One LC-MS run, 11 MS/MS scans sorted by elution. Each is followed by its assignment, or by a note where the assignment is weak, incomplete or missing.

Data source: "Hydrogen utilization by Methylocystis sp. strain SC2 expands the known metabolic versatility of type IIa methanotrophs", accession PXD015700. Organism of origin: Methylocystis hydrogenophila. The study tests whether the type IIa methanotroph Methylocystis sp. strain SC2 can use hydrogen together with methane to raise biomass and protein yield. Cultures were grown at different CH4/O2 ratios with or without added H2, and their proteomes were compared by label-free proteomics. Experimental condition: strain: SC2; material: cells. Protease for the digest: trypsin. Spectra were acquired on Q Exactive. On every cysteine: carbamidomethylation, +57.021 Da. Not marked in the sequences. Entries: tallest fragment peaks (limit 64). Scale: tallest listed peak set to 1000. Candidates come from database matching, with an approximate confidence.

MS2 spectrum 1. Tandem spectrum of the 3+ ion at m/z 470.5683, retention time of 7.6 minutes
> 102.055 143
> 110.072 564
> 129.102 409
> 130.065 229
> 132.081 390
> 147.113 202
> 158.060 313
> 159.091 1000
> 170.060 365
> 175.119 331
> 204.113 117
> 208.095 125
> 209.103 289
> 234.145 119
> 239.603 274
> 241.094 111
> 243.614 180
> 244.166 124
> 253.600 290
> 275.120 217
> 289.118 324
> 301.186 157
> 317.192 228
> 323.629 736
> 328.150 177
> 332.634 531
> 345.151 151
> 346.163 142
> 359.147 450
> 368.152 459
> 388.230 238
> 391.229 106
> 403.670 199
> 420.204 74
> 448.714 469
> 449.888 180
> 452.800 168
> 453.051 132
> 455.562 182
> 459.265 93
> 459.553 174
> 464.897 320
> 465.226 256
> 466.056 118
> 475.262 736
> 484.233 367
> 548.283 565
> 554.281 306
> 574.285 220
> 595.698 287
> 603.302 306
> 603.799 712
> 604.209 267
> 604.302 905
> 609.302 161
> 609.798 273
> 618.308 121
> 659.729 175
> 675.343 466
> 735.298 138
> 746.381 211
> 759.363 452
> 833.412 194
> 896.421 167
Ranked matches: not identified

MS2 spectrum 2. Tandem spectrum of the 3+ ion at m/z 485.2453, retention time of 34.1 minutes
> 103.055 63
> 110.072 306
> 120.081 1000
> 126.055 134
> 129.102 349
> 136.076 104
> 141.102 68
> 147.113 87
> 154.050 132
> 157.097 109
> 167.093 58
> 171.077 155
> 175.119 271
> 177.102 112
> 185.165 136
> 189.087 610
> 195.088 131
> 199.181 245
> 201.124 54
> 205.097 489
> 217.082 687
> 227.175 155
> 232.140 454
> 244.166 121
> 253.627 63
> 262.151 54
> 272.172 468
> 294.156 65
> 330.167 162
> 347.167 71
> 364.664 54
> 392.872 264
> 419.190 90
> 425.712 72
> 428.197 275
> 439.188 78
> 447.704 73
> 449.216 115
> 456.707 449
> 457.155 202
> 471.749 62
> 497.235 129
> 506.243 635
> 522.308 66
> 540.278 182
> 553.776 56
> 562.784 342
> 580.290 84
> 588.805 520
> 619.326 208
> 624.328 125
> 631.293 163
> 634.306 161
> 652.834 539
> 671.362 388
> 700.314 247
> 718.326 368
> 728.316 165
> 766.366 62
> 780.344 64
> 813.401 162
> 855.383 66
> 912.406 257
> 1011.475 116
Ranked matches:
  FGAPHRDPNWVR selected as M+2 (prob. 90%)
Share of listed intensity explained: 32% | Residues whose order the peaks leave open: R6-D7, P8-V11
Fragment ions: 120.081 immonium F, 652.834 y11²⁺, 588.805 y9²⁺, 205.097 b2, 671.362 y5, 110.072 immonium H, 175.119 y1, 392.872 y9³⁺, 540.278 y8²⁺, 624.328 y10²⁺, 177.102 a2, 580.290 y9-NH3²⁺, 471.749 y7²⁺

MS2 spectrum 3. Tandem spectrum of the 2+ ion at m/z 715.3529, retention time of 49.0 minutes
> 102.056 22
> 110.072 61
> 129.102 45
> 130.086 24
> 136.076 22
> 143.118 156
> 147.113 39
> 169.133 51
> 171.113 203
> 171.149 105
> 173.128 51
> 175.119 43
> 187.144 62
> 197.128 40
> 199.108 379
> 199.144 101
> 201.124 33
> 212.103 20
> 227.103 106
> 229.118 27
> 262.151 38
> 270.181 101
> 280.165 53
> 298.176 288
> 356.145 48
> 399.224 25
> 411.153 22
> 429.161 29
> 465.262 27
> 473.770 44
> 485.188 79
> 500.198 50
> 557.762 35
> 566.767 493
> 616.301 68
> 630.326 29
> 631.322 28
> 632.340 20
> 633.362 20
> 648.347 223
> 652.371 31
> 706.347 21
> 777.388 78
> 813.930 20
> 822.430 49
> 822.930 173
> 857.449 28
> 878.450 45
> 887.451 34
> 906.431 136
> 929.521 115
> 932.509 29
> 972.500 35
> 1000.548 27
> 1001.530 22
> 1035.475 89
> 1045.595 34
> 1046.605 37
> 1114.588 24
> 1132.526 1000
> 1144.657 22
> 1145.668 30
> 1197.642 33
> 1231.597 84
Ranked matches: no reliable match

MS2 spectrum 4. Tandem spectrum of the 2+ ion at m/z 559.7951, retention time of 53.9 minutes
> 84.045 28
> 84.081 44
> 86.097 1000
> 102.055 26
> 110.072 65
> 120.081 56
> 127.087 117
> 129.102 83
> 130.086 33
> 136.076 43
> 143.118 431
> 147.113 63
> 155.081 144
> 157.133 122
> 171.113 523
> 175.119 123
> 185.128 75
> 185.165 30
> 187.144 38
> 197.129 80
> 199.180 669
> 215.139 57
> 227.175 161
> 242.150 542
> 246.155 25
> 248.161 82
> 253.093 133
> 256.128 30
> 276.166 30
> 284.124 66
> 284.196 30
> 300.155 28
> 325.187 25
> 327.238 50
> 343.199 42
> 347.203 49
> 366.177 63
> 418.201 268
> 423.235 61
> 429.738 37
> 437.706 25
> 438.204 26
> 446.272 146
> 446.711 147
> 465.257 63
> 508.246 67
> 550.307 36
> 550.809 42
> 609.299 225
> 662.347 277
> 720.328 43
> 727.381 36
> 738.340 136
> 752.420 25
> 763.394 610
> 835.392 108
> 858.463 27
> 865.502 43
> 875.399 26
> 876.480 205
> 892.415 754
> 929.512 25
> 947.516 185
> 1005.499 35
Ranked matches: no confident match

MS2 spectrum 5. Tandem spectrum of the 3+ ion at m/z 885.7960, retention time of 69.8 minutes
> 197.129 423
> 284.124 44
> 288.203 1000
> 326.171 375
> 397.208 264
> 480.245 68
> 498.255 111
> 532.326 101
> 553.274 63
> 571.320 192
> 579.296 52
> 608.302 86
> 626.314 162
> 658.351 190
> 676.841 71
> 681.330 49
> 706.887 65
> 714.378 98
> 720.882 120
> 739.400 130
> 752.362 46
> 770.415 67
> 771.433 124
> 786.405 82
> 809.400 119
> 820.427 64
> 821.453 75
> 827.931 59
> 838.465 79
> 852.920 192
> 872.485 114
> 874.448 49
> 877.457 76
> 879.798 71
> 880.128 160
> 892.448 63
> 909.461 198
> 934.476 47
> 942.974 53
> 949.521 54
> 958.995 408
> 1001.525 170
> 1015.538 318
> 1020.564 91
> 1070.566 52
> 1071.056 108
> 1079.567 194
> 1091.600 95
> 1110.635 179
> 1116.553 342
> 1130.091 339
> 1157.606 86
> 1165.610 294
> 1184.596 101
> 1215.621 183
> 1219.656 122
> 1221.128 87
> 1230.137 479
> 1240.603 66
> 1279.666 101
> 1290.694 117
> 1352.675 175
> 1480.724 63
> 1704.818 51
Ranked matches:
  PVEATQIVLSHQHVDETLSPADIR (prob. 99%)
Share of listed intensity explained: 83% | Residues whose order the peaks leave open: H11-Q12, P20-D22, I23-R24
Fragment ions: 288.203 y2, 1230.137 y22²⁺, 197.129 b2, 958.995 y17²⁺, 326.171 b3, 1116.553 y10, 1130.091 y20²⁺, 1015.538 y18²⁺, 1165.610 y21²⁺, 397.208 b4, 909.461 y16²⁺, 1079.567 y19²⁺, 571.320 y5, 852.920 y15²⁺, 658.351 y6, 1215.621 y11, 1352.675 y12, 1001.525 y9, 626.314 b6, 880.128 p-NH3³⁺, 739.400 b7, 771.433 y7, 720.882 b13²⁺, 809.400 y14²⁺, 872.485 y8, 498.255 b5, 1071.056 y19-NH3²⁺, 1279.666 y23²⁺, 1184.596 b22²⁺, 1020.564 b10-H2O, 1221.128 y22-H2O²⁺, 838.465 b8, 879.798 p-H2O³⁺, 676.841 y12²⁺, 480.245 b5-H2O, 770.415 b14²⁺, 820.427 y22³⁺, 892.448 b16²⁺, 827.931 b15²⁺, 942.974 b17²⁺, 1070.566 y19-H2O²⁺, 1704.818 y15, 284.124 int PAD

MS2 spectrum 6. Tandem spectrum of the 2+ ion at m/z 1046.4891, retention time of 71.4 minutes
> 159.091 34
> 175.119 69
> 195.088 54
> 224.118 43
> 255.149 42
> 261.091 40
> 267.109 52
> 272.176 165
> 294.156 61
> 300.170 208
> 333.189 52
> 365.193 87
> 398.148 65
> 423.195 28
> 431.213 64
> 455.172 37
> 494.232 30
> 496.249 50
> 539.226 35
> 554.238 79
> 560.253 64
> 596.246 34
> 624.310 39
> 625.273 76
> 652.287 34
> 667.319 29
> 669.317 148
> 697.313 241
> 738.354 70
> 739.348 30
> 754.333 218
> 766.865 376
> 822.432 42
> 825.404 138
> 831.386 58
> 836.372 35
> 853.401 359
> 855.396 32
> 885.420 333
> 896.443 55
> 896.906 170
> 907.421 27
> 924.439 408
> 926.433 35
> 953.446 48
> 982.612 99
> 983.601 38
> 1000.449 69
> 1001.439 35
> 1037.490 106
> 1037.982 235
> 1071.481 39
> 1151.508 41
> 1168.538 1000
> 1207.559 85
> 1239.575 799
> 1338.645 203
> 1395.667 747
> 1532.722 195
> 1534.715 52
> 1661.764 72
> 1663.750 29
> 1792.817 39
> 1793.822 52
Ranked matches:
  WLMEHGVAPADFNQYGTR (prob. 99%)
Share of listed intensity explained: 90% | Peptide ends: one end was not made by the enzyme | Residues whose order the peaks leave open: G16-T17
Fragment ions: 1168.538 y10, 1239.575 y11, 1395.667 y13, 924.439 b8, 766.865 y14²⁺, 853.401 b7, 885.420 y7, 697.313 b5, 1037.982 p-NH3²⁺, 754.333 b6, 300.170 b2, 1338.645 y12, 1532.722 y14, 896.906 y16²⁺, 272.176 a2, 669.317 a5, 825.404 a7, 1037.490 p-H2O²⁺, 365.193 int HGVA, 1207.559 b11, 1661.764 y15, 738.354 y6, 175.119 y1, 1000.449 y8, 398.148 int MEH, 431.213 b3, 560.253 b4, 294.156 int HGV, 831.386 y15²⁺, 896.443 a8, 195.088 int HG, 1793.822 y16 isotope, 267.109 int EH, 333.189 y3, 496.249 y4, 953.446 y17²⁺, 1151.508 y10-NH3, 261.091 int ME, 1792.817 y16, 624.310 y5, 1071.481 y9, 455.172 int MEHG, 159.091 immonium W, 423.195 int EHGV

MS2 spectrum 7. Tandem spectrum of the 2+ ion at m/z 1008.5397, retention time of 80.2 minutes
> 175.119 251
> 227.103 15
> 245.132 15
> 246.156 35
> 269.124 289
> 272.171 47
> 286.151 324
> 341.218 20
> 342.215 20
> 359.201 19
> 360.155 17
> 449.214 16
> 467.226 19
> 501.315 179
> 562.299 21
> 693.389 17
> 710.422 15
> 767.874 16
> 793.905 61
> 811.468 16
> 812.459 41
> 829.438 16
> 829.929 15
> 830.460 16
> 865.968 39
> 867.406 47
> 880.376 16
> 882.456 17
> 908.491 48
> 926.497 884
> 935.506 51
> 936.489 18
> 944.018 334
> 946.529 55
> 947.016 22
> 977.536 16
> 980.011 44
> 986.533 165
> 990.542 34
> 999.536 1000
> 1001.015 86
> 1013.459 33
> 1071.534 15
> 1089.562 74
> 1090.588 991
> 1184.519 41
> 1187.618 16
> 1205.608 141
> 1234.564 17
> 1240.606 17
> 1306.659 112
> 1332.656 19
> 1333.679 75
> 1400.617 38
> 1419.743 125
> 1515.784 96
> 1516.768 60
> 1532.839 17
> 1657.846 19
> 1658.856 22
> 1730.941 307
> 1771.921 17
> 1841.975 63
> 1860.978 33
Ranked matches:
  ERPTILTDYPVSE(+14.02)AALAR (prob. 85%)
Share of listed intensity explained: 84% | Residues whose order the peaks leave open: P3-T4, V11-E13
Fragment ions: 999.536 p-H2O²⁺, 1090.588 y10, 926.497 b8, 944.018 y17²⁺, 286.151 b2, 1730.941 y16, 269.124 b2-NH3, 175.119 y1, 501.315 y5, 1205.608 y11, 1419.743 y13, 1306.659 y12, 1515.784 b13, 1089.562 b9, 1841.975 b17, 793.905 b14²⁺, 935.506 y17-NH3²⁺, 908.491 b8-H2O, 812.459 y8-H2O, 865.968 y16²⁺, 246.156 y2, 1658.856 b15 isotope, 342.215 y3-NH3, 1657.846 b15, 467.226 b4-NH3, 693.389 b6-NH3, 1532.839 y14, 830.460 y8, 1187.618 y11-H2O, 829.438 b15²⁺, 811.468 b7, 1071.534 b9-H2O, 710.422 b6

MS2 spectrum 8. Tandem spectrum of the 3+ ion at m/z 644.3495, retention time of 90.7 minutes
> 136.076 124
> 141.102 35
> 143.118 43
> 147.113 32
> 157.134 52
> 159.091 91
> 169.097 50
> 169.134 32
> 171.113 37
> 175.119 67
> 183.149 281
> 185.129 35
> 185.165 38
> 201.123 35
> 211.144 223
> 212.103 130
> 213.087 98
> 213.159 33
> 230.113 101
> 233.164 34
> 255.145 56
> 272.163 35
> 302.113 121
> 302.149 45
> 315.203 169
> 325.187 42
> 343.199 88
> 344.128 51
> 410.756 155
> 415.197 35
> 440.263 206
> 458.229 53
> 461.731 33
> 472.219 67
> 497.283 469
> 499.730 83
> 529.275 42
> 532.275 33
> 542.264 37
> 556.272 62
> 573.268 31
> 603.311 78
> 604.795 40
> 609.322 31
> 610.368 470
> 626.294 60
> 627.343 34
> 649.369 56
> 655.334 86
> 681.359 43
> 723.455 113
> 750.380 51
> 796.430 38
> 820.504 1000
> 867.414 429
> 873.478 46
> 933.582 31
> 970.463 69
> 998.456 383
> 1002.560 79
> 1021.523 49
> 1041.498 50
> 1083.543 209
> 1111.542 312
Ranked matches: no reliable match

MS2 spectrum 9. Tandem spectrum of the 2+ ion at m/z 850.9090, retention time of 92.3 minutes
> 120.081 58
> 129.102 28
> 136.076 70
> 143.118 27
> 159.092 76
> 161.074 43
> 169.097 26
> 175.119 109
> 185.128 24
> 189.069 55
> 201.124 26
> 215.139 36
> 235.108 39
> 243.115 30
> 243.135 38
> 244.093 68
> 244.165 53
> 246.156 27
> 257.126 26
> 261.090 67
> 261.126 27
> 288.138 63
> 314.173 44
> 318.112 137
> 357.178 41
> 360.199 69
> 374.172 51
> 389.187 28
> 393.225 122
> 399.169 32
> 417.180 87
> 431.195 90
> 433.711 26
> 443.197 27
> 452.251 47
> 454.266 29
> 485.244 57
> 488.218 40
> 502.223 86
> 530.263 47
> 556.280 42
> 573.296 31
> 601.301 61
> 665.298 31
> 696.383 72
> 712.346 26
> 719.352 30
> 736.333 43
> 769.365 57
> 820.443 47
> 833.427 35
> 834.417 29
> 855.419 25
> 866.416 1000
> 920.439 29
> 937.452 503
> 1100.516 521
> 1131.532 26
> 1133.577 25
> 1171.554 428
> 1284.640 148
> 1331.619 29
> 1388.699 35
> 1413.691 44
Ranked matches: no reliable match

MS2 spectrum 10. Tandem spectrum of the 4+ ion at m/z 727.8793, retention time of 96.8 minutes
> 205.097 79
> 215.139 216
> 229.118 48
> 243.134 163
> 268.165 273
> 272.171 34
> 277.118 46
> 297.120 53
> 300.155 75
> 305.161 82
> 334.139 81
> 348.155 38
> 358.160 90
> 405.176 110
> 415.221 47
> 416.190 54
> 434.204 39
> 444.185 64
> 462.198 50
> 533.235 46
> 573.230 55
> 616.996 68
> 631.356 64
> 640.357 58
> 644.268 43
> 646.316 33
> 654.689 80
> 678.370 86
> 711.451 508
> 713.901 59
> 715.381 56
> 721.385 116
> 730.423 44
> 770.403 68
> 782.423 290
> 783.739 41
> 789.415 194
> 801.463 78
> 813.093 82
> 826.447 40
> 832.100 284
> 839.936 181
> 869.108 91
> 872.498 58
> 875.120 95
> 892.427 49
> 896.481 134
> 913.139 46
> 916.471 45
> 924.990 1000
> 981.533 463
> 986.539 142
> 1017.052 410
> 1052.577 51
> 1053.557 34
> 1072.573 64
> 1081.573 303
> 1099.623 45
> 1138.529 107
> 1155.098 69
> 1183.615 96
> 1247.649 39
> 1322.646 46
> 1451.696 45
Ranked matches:
  ATLEGAGFEAIGLDHFARPEDPLAVAAR(+14.02) (prob. 70%)
  ATLEGAGFEAIGLDHFARPED(+14.02)PLAVAAR (prob. 5%)
Localization is not certain.
Fragment ions for the first candidate: 924.990 y17²⁺, 711.451 y7, 981.533 y18²⁺, 1017.052 y19²⁺, 1081.573 y20²⁺, 782.423 y14²⁺, 832.100 y24³⁺, 268.165 b3-H2O, 215.139 int TL, 789.415 y22³⁺, 839.936 y15²⁺, 243.134 int LE, 896.481 y16²⁺, 721.385 y20³⁺, 405.176 int AGFE, 1183.615 y22²⁺, 875.120 y25³⁺, 678.370 y19³⁺, 813.093 y23³⁺, 334.139 int GFE, 654.689 y18³⁺, 205.097 int GF, 300.155 int LEG, 1155.098 y21²⁺, 616.996 y17³⁺, 770.403 y21³⁺, 1072.573 y20-H2O²⁺, 631.356 y12-H2O²⁺, 713.901 y13²⁺, 640.357 y12²⁺, 1052.577 y10, 229.118 int LD, 415.221 b4, 277.118 int FE, 916.471 y17-NH3²⁺, 1247.649 y24²⁺, 348.155 int FEA

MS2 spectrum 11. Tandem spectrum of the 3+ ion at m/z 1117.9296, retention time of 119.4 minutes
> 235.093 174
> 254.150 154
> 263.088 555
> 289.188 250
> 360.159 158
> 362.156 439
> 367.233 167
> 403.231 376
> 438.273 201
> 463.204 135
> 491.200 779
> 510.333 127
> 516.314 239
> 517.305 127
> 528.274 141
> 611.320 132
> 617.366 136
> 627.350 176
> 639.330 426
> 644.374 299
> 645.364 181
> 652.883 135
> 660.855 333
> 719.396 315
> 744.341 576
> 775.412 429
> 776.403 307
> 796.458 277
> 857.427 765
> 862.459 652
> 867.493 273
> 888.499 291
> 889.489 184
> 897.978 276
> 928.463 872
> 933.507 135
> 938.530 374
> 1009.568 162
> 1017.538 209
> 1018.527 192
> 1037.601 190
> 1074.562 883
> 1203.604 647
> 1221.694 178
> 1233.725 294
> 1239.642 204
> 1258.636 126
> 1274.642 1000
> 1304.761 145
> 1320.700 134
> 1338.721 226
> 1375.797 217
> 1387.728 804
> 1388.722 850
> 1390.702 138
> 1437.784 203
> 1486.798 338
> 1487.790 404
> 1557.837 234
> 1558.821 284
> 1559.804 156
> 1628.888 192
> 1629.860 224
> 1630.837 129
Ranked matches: no reliable match